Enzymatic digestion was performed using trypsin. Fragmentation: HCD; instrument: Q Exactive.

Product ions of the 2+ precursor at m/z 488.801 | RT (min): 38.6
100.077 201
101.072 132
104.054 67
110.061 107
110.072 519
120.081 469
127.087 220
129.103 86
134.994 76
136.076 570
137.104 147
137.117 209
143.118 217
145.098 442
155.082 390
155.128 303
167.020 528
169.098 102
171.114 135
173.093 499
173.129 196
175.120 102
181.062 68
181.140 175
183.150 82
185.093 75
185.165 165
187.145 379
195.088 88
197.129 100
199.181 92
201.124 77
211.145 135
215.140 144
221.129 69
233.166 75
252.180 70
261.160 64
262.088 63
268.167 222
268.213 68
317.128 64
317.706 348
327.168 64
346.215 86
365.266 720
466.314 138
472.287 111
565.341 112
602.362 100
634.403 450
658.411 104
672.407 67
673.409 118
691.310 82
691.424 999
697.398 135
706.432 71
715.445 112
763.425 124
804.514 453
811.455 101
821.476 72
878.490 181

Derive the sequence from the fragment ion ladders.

The precursor at m/z 488.801, charge 2+, has a neutral mass of 975.587 Da.

From the C-terminus, the y series, with water plus one proton (19.018) as its origin:
y1 155.128: +136.110 = K(+8.01)
y2 268.213: +113.085 = L/I
y3 365.266: +97.053 = P
y4 466.314: +101.048 = T
y6 634.403: +168.089 = a gap that fits A + P (order open)
y7 691.424: +57.021 = G
y8 804.514: +113.090 = L/I
Gap from the last y ion to MH+: 172.08 = a gap that fits A + T (order open)

Together the steps give <gap 172.08>LG<gap 168.089>TPLK(+8.01), with each open stretch written as its mass. Leu and Ile weigh the same, so both are written L.

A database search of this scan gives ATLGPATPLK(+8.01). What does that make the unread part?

172.08 Da is AT, whose residues add up to 172.085.
168.089 Da is PA, whose residues add up to 168.090.
Calculated mass 975.584 Da; observed 975.587 Da.

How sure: 99%
Peaks accounted for: y7+ = 691.42, y3+ = 365.27, b2+ = 173.09, y8+ = 804.51, y6+ = 634.40, a2+ = 145.10, b2-H2O+ = 155.08, int(TL-CO) = 187.15, y6++ = 317.71, y1+ = 155.13, b3-H2O+ = 268.17, int(LG-CO) = 143.12, y1-H2O+ = 137.12, int(TL) = 215.14, y4+ = 466.31, int(LG) = 171.11, int(PL) = 211.15, int(PA) = 169.10, int(TL-H2O) = 197.13, y7++ = 346.22, int(PL-CO) = 183.15, y2+ = 268.21, int(GPAT) = 327.17